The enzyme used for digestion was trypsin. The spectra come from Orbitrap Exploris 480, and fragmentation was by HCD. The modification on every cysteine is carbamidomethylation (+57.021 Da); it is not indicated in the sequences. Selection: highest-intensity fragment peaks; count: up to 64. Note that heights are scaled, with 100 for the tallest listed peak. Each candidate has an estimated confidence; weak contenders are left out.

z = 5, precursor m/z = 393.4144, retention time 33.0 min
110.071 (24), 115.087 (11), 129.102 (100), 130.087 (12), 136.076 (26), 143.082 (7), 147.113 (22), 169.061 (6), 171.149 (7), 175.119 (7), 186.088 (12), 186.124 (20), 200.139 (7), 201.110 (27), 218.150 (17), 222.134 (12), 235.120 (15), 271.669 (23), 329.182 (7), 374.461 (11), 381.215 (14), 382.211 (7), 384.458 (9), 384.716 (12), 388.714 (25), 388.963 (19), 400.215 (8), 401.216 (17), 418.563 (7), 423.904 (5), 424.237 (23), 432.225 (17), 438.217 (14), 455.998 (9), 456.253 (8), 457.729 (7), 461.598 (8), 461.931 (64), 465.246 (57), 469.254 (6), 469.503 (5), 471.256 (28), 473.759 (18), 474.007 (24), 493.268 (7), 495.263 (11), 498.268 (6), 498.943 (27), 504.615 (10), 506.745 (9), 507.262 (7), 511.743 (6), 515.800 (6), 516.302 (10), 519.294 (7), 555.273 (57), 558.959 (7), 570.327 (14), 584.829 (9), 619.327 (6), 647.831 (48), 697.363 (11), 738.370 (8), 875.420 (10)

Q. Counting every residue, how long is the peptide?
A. Length: 18 residues.

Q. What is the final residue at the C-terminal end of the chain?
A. Lysine (K).

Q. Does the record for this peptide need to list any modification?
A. Negative.

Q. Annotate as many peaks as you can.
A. y1 +K (147.113), y2 +A (218.150), y3 +Y (381.215), y6 +EEV (738.370), y7 +H (875.420), y7 2+ (438.217), y8 2+ +H (506.745), y9 2+ +P (555.273), y10 2+ +K (619.327), y11 2+ +G (647.831), y11 3+ (432.225), y12 2+ +V (697.363), y12 3+ (465.246), y13 3+ +V (498.268), b2 +AA (143.082), b4 +KE (400.215), b5 +A (471.256), b6 +V (570.327), b14 3+ (495.263), y1-H2O (129.102), y1-NH3 (130.087), y2-H2O (200.139), b4-H2O (382.211), a2 (115.087), internal-GK (186.124), internal-PH (235.120), internal-AKE (329.182), immonium H (110.071), immonium Y (136.076)

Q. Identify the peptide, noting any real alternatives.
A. AAKEAVVGKPHHEEVYAK
How sure: 99%
Close rivals: none found

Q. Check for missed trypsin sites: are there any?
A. Uncut after K3; total 1.

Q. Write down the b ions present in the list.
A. b2, b4, b5, b6 and b14.